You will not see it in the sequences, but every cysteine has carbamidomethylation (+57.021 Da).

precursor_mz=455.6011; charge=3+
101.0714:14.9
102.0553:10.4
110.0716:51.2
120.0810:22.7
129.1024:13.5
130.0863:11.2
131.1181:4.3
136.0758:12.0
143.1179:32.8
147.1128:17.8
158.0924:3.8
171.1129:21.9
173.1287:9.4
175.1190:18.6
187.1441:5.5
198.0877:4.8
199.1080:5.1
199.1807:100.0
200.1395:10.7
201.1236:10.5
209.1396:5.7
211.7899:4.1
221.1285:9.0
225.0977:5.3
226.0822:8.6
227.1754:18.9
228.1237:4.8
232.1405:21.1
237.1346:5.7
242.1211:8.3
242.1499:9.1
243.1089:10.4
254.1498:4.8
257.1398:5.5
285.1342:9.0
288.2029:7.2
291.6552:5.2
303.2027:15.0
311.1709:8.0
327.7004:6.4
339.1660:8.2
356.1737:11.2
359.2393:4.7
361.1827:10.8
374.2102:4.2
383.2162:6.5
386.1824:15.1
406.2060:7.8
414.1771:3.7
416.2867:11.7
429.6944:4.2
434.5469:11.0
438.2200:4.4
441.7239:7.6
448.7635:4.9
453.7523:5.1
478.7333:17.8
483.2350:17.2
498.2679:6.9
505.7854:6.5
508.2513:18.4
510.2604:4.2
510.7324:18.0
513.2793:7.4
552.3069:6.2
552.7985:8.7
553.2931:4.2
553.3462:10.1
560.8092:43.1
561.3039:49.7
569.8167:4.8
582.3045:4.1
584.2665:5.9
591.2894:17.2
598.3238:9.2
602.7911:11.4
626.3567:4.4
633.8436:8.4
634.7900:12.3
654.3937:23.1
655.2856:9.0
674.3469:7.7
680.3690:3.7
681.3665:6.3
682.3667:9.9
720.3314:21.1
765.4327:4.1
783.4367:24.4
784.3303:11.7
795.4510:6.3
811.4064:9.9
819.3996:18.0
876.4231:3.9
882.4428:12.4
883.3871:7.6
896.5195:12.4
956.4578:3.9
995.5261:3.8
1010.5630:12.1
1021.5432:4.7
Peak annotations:
y1: 147.1128
y3: 303.2027
y4: 416.2867
y5: 553.3462
y6: 654.3937
y6 2+: 327.7004
y7: 783.4367
y8: 896.5195
y8 2+: 448.7635
y9: 1010.5630
y9 2+: 505.7854
y10 2+: 569.8167
y11 2+: 626.3567
b2: 227.1754
y1-H2O: 129.1024
y1-NH3: 130.0863
y7-H2O: 765.4327
y7-H2O 2+: 383.2162
y10-H2O 2+: 560.8092
y10-NH3 2+: 561.3039
a2: 199.1807
imm. Q: 101.0714
imm. E: 102.0553
imm. H: 110.0716
Peptide: LIQNLETHLGVK
ID confidence: confident, 99%
Formula: C61H105N17O18
Precursor mass error: -0.6 ppm
Bonds covered: 10 of 11
Protein match: Transcriptional regulator (H16_B1111, Q0K272)
Protein positions: 36-47
Protein's organism: Cupriavidus necator
Measured neutral mass: 1363.781 Da
Order not fixed by the main ion series: G10-V11
Likely interfering peptide: PTFHVEM(ox)FEGR, 3+, precursor 455.88. Ions: y1 175.1190, b2 199.1080, y2 232.1405, y3 361.1827, b4 483.2350, y4 508.2513, b5 582.3045, y5 655.2856, y6 784.3303

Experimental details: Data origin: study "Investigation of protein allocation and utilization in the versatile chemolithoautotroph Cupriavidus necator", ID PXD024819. The sample comes from Cupriavidus necator H16. Experimental condition: strain: H16 (DSM 428); genome: GCA_000009285.2; material: whole cells; setting: chemostat steady state; medium: minimal medium, ammonium limitation (fructose carbon source); dilution rate: 0.20 per hour. Protease: trypsin. Tandem mass spectra were obtained on Q Exactive HF by means of HCD fragmentation.